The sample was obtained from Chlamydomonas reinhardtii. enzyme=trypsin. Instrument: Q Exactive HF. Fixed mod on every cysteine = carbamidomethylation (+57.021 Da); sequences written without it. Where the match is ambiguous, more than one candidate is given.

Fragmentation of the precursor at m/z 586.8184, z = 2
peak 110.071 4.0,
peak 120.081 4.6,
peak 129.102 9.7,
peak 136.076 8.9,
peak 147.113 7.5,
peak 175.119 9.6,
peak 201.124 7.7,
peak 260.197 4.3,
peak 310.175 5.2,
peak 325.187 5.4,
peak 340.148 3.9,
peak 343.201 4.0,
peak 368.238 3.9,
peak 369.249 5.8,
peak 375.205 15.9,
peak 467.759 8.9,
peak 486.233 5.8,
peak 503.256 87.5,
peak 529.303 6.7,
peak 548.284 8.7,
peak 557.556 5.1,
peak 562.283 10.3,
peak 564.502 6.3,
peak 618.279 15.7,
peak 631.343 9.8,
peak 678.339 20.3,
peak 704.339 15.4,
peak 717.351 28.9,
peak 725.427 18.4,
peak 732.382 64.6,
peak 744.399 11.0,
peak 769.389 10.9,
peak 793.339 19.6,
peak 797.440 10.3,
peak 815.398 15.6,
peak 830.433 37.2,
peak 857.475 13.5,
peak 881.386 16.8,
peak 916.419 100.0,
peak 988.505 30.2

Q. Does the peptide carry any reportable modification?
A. No, none.

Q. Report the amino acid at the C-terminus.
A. The residue is arginine (R).

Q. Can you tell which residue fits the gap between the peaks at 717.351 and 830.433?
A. Gap 113.082: leucine or isoleucine (L/I), residue mass 113.084.

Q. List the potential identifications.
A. LAASLVDPSSGR
Reliability: 99%
Not ruled out: n/a

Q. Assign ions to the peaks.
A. [(175.12, "y1"), (325.19, "b4-H2O"), (343.20, "b4"), (486.23, "y5-NH3"), (503.26, "y5"), (618.28, "y6"), (717.35, "y7"), (830.43, "y8"), (988.51, "y10")]

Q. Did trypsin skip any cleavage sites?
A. No site was missed.

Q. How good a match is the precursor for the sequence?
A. Calc. m/z 586.8171, error +2.2 ppm.

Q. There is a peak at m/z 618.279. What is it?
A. The peak at m/z 618.279 is assigned to y6, which represents the last 6 residues (DPSSGR), charge 1+.

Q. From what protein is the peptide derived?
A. Aldose 1-epimerase (CHLRE_06g262050v5, A8HXA9), residues 302 to 313.